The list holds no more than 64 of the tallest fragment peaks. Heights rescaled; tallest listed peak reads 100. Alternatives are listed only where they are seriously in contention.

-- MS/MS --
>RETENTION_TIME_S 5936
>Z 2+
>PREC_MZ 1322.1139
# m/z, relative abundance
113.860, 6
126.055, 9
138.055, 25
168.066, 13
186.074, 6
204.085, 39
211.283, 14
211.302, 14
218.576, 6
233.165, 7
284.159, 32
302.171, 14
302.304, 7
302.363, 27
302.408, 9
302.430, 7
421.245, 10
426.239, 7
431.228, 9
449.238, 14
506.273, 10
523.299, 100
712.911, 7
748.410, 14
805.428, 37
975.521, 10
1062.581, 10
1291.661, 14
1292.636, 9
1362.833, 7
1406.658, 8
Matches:
* STLFLSTDAGDEDGGDSGLGPGAPPGPR (90%)
Modified residues: none
Molecular formula: C111H171N31O44
Calculated monoisotopic mass: 2642.2096 Da
Share of listed intensity explained: 58%
Bond coverage: 10 of 27
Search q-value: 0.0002
Taxon: Mus musculus
Precursor neutral mass: 2642.213 Da
Peak assignments: y4+ = 426.239, y5+ = 523.299, y8+ = 748.410, y9+ = 805.428, y11+ = 975.521, y12+ = 1062.581, y15+ = 1291.661, y16+ = 1406.658, b3+ = 302.171, b4+ = 449.238, y5-NH3+ = 506.273, b3-H2O+ = 284.159, b4-H2O+ = 431.228, a4+ = 421.245

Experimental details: Species in the dataset: Mus musculus and Rattus norvegicus. Recorded for this sample: material: brain membrane fraction; treatment: none (input membranes); method: Q Exactive HF-X, HCD top25. Enzymatic digestion was performed using trypsin. Fragmented using HCD.